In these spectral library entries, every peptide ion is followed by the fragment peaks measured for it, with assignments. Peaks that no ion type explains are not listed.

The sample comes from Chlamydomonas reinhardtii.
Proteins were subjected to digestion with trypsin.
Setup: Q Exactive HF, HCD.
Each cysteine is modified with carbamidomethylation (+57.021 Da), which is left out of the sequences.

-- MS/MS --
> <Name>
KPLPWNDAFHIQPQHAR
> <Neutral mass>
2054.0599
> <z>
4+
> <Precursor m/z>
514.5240
"120.081","100" (immonium F)
"608.327","93" (y5)
"110.072","85" (immonium H)
"159.092","56" (immonium W)
"175.119","48" (y1)
"736.385","40" (y6)
"849.466","38" (y7)
"383.216","36" (y3)
"339.238","36" (b3)
"246.157","27" (y2)
"494.268","26" (y8^2+ isotope)
"493.767","25" (y8^2+)
"321.229","24" (b3-H2O)
"256.144","23" (y4^2+)
"810.402","21" (y13^2+)
"226.155","20" (b2)
"986.518","17" (y8)
"436.292","17" (b4)
Confidence: 99%